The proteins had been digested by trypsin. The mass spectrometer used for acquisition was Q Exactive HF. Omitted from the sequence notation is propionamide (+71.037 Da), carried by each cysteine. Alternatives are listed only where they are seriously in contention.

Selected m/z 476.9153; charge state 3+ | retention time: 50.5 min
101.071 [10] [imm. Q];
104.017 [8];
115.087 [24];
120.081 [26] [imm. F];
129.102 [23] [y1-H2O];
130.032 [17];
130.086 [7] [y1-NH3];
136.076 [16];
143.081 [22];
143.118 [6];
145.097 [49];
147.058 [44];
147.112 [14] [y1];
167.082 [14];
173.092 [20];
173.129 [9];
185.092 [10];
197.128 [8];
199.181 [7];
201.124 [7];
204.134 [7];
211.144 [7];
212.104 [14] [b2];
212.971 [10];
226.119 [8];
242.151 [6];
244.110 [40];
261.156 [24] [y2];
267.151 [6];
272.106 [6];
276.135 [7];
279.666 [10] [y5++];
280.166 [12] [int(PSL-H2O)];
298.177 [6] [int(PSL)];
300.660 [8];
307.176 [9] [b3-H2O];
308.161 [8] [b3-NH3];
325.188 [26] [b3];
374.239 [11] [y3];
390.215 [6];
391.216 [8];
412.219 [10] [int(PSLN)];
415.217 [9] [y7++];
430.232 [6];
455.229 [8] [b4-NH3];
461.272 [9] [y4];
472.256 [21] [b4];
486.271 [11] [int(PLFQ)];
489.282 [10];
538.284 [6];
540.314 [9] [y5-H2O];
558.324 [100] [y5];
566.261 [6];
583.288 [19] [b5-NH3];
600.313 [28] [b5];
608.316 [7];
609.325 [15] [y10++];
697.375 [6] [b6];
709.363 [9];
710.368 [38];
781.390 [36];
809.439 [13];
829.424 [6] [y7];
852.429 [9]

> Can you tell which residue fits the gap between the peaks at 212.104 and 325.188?
Measured gap 113.084 versus residue mass 113.084: a match to leucine or isoleucine (L/I).

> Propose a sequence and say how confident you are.
1) NPLFQPCPSLNK (confidence 99%)
Probable co-eluting peptide: AAVTAFWGK (2+), giving b2 = 143.081, y2 = 204.134, b3 = 242.151, y3 = 390.215, y5 = 608.316, y6 = 709.363